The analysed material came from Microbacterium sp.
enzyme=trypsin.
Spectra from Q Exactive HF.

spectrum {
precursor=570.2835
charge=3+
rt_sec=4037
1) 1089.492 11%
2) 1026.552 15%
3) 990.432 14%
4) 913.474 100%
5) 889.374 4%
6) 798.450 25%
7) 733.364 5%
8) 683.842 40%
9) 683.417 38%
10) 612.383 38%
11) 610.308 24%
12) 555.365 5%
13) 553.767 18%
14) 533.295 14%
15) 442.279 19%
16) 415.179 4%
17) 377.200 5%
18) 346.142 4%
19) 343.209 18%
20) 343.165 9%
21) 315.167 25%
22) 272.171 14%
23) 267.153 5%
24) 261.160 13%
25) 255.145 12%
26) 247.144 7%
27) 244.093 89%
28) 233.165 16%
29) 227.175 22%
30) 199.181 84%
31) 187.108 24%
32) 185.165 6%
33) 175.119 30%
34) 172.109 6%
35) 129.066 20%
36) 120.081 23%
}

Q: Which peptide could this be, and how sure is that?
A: AGDVFIVTEEDRMAR
Assignment confidence: 99%

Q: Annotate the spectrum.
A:
- 120.08: immonium F
- 129.07: b2+
- 175.12: y1+
- 244.09: b3+
- 267.15: y4++
- 315.17: a4+
- 343.17: b4+
- 377.20: y3+
- 533.30: y4+
- 553.77: y9++
- 610.31: y10++
- 683.84: y11++
- 889.37: y7-NH3+
- 990.43: y8-NH3+
- 1089.49: y9-NH3+
Probably co-isolated: LLDDAGLVAPR, charge 2, m/z 570.32; its peaks: b2+ 227.18, y2+ 272.17, y3+ 343.21, y4+ 442.28, y5+ 555.37, y6+ 612.38, y7+ 683.42, y8+ 798.45, y9+ 913.47, y10+ 1026.55